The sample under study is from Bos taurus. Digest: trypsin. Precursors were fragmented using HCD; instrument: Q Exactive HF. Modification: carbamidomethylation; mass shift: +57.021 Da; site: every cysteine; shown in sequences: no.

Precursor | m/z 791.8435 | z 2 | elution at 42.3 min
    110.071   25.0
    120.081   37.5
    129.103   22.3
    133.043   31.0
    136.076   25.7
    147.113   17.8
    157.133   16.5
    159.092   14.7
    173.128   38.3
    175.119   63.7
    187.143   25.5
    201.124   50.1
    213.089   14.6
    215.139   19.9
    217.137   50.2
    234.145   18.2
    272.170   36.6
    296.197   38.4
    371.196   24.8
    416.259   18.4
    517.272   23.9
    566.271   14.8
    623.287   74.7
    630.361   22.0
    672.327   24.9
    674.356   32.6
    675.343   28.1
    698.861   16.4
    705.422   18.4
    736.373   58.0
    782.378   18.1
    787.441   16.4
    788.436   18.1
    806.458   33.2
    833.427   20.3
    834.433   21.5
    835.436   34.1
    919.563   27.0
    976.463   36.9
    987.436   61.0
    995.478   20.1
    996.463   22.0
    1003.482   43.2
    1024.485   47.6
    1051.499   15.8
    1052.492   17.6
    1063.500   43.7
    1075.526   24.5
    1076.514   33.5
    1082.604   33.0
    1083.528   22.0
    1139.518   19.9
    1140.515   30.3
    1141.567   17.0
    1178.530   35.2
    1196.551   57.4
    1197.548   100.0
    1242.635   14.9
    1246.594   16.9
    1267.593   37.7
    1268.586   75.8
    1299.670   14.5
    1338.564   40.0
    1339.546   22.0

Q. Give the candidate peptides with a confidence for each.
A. MLCDSWCIEAAAR
Estimated confidence: firm

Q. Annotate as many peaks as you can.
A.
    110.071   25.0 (none)
    120.081   37.5 (none)
    129.103   22.3 (none)
    133.043   31.0 (imm. C(cam))
    136.076   25.7 (none)
    147.113   17.8 (none)
    157.133   16.5 (none)
    159.092   14.7 (imm. W)
    173.128   38.3 (none)
    175.119   63.7 (y1)
    187.143   25.5 (none)
    201.124   50.1 (none)
    213.089   14.6 (none)
    215.139   19.9 (none)
    217.137   50.2 (a2)
    234.145   18.2 (none)
    272.170   36.6 (none)
    296.197   38.4 (none)
    371.196   24.8 (none)
    416.259   18.4 (none)
    517.272   23.9 (y5)
    566.271   14.8 (none)
    623.287   74.7 (none)
    630.361   22.0 (y6)
    672.327   24.9 (none)
    674.356   32.6 (none)
    675.343   28.1 (none)
    698.861   16.4 (none)
    705.422   18.4 (none)
    736.373   58.0 (none)
    782.378   18.1 (none)
    787.441   16.4 (none)
    788.436   18.1 (none)
    806.458   33.2 (none)
    833.427   20.3 (none)
    834.433   21.5 (none)
    835.436   34.1 (none)
    919.563   27.0 (none)
    976.463   36.9 (y8)
    987.436   61.0 (none)
    995.478   20.1 (none)
    996.463   22.0 (none)
    1003.482   43.2 (none)
    1024.485   47.6 (none)
    1051.499   15.8 (none)
    1052.492   17.6 (none)
    1063.500   43.7 (y9)
    1075.526   24.5 (none)
    1076.514   33.5 (none)
    1082.604   33.0 (none)
    1083.528   22.0 (none)
    1139.518   19.9 (none)
    1140.515   30.3 (none)
    1141.567   17.0 (none)
    1178.530   35.2 (y10)
    1196.551   57.4 (none)
    1197.548   100.0 (none)
    1242.635   14.9 (none)
    1246.594   16.9 (none)
    1267.593   37.7 (none)
    1268.586   75.8 (none)
    1299.670   14.5 (none)
    1338.564   40.0 (y11)
    1339.546   22.0 (none)
Likely also present: ISIAGGSCVIGGGYGGR, 2+, precursor 790.90. Ions: b2 = 201.124, y6 = 566.271, y7 = 623.287, y8 = 736.373, y10 = 995.478, y13 = 1196.551, y14 = 1267.593